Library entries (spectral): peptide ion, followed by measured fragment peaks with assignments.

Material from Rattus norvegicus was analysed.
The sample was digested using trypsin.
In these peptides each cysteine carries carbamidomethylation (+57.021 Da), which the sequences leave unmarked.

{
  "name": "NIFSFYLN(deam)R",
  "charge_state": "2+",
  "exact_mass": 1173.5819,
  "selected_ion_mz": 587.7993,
  "peaks": [[112.087,18,"immonium R-NH3"],[115.087,19],[116.071,37],[120.081,471,"immonium F"],[129.102,63],[130.065,19],[136.076,149,"immonium Y"],[141.102,170],[155.118,233],[158.092,37,"y(1)-NH3+"],[159.092,60],[175.119,360,"y(1)+"],[183.113,205],[200.140,999,"a(2)+"],[201.124,41],[207.113,68,"int FS-CO"],[217.097,29,"int FS-H2O"],[228.135,149,"b(2)+"],[235.108,70,"int FS"],[273.119,53,"y(2)-NH3+"],[283.144,49],[290.146,40,"y(2)+"],[303.214,69],[364.166,81],[386.203,45,"y(3)-NH3+"],[398.171,40,"int SFY"],[403.229,46,"y(3)+"],[566.295,97,"y(4)+"],[713.363,59,"y(5)+"],[800.395,194,"y(6)+"],[929.448,40,"y(7)-H2O+"],[947.463,407,"y(7)+"],[1070.530,35]]
}
P(correct): 0.99

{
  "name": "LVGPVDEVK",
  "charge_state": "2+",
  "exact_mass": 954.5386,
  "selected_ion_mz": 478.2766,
  "peaks": [[101.071,61],[110.071,184],[116.071,61],[120.081,178],[127.087,144,"int GP-CO"],[129.102,271,"y(1)-H2O+"],[130.086,120,"y(1)-NH3+"],[147.113,182,"y(1)+"],[155.081,219,"int GP"],[169.133,182],[175.119,122],[185.165,999,"a(2)+"],[201.087,76],[213.160,169,"b(2)+"],[226.155,69],[245.076,88,"int DE"],[246.181,157,"y(2)+"],[254.149,96,"int VGP"],[266.928,161],[284.938,181],[292.168,59],[312.156,167,"int PVD"],[322.187,88],[343.689,79,"y(6)++"],[357.213,82,"y(3)-H2O+"],[360.914,126],[369.177,85,"int GPVD"],[375.223,63,"y(3)+"],[378.924,324],[396.934,64],[441.198,98,"int PVDE"],[446.272,101],[480.207,70],[490.251,167,"y(4)+"],[498.219,94],[569.291,58],[589.317,58,"y(5)+"],[686.370,67,"y(6)+"],[743.393,369,"y(7)+"],[842.459,61,"y(8)+"]]
}
P(correct): 0.99

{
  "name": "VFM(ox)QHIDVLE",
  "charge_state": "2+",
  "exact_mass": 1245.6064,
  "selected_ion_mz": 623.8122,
  "peaks": [[102.055,317,"immonium E"],[110.072,290,"immonium H"],[120.081,999,"immonium F"],[129.103,358],[130.050,352,"y(1)-H2O+"],[130.086,98],[133.043,89],[136.076,127],[143.118,283],[147.113,141],[148.061,886,"y(1)+"],[158.964,89],[173.129,94],[175.119,106],[185.165,81],[219.149,472,"a(2)+"],[223.155,73],[247.144,134,"b(2)+"],[261.145,380,"y(2)+"],[262.139,72],[330.181,74,"b(3)-CH4SO+"],[333.177,112],[366.177,126,"int HID"],[394.674,144],[413.160,98,"int M(ox)QH"],[444.208,196,"b(7)++"],[450.835,72],[477.207,73],[595.299,94,"b(5)-CH4SO+"],[631.302,116,"a(5)+"],[641.272,223],[659.297,205,"b(5)+"],[724.340,78],[772.380,96,"b(6)+"],[788.340,166],[823.408,324,"b(7)-CH4SO+"],[887.408,590,"b(7)+"],[922.473,94,"b(8)-CH4SO+"],[958.479,101,"a(8)+"],[986.483,137,"b(8)+"]]
}
P(correct): 0.99

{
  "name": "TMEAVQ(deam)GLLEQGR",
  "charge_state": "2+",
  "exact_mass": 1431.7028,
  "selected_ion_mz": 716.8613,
  "peaks": [[101.071,195,"immonium Q"],[102.055,69,"immonium E"],[104.053,93,"immonium M"],[120.081,210],[125.071,118],[129.102,222],[130.087,67],[136.076,175],[143.118,141],[147.113,127],[157.097,739],[158.093,112,"y(1)-NH3+"],[158.964,70],[175.119,293,"y(1)+"],[187.144,999],[201.087,171,"int EA"],[201.124,120],[205.101,909,"a(2)+"],[215.139,615,"int LE-CO"],[232.140,68,"y(2)+"],[233.096,646,"b(2)+"],[243.133,93,"int LE"],[256.145,123],[261.090,134,"int ME"],[300.156,112,"int EAV"],[307.143,179],[332.127,156,"int MEA"],[360.199,253,"y(3)+"],[362.138,263,"b(3)+"],[399.167,202],[433.175,174,"b(4)+"],[489.243,181,"y(4)+"],[602.327,215,"y(5)+"],[772.431,592,"y(7)+"],[836.379,148],[901.473,637,"y(8)+"],[1000.538,343,"y(9)+"],[1071.575,192,"y(10)+"],[1119.516,133],[1200.620,206,"y(11)+"]]
}
P(correct): 0.99

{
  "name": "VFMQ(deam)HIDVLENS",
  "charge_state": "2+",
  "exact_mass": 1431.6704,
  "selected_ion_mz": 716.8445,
  "peaks": [[102.055,395,"immonium E"],[110.072,596,"immonium H"],[116.034,168],[120.081,999,"immonium F"],[129.102,195],[136.076,443],[140.034,187],[147.113,171],[173.128,86],[175.119,238],[187.144,151],[201.124,163],[202.082,318,"y(2)-H2O+"],[203.066,568,"y(2)-NH3+"],[215.139,197,"int LE-CO"],[219.149,408,"a(2)+"],[220.093,371,"y(2)+"],[226.082,296],[243.133,144,"int LE"],[247.144,142,"b(2)+"],[314.098,202],[366.178,231,"int HID"],[441.582,133],[616.291,148,"a(5)+"],[626.259,142],[644.285,423,"b(5)+"],[757.370,184,"b(6)+"],[872.399,696,"b(7)+"],[971.464,333,"b(8)+"]]
}
P(correct): 0.95

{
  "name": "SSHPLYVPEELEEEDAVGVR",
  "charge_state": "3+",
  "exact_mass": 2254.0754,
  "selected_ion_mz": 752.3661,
  "peaks": [[102.055,492,"immonium E"],[110.072,439,"immonium H"],[158.964,427],[175.119,619,"y(1)+"],[199.108,411,"int PE-CO"],[227.102,500,"int PE"],[259.092,290,"int EE"],[312.131,383,"b(3)+"],[331.208,618,"y(3)+"],[356.146,777,"int PEE"],[374.207,448,"int PLY"],[501.315,819,"y(5)+"],[522.266,280,"b(5)+"],[616.340,548,"y(6)+"],[685.328,459,"b(6)+"],[745.382,364,"y(7)+"],[784.399,999,"b(7)+"],[874.427,629,"y(8)+"],[1003.467,672,"y(9)+"],[1139.538,255,"b(10)+"]]
}
P(correct): 0.99